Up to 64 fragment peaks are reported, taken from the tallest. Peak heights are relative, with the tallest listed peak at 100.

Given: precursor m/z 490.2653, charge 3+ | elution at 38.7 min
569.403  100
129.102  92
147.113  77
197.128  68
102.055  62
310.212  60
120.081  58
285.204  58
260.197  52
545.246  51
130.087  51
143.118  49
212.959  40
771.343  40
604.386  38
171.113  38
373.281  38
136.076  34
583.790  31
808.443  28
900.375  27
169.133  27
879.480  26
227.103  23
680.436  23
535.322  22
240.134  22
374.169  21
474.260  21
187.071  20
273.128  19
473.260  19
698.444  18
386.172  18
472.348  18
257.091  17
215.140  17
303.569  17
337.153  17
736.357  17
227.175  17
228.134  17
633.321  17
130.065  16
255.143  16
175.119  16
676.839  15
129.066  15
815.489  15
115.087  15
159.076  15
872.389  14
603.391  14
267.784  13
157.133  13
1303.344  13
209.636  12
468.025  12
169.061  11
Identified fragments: 147.11 = y1 +K, 260.20 = y2 +L, 373.28 = y3 +L, 472.35 = y4 +V, 569.40 = y5 +P, 285.20 = y5^2, 698.44 = y6 +E, 545.25 = b4, 273.13 = b4^2, 771.34 = b6 +PE, 386.17 = b6^2, 900.38 = b7 +E, 129.10 = y1-H2O, 130.09 = y1-NH3, 680.44 = y6-H2O, 872.39 = a7, 310.21 = int(PVL), 102.06 = E immonium
Proposed sequence: AW(+15.99)RDPEEPVLLK
Estimated confidence: likely, 70%
Measured neutral mass: 1467.774 Da

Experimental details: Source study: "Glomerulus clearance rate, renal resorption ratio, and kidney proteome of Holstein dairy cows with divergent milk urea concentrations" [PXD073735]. The sample was sourced from Bos taurus. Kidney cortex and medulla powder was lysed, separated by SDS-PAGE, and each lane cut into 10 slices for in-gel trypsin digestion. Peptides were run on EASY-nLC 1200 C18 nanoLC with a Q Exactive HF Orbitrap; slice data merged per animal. Proteins were cut into peptides with trypsin. MS used: Q Exactive HF.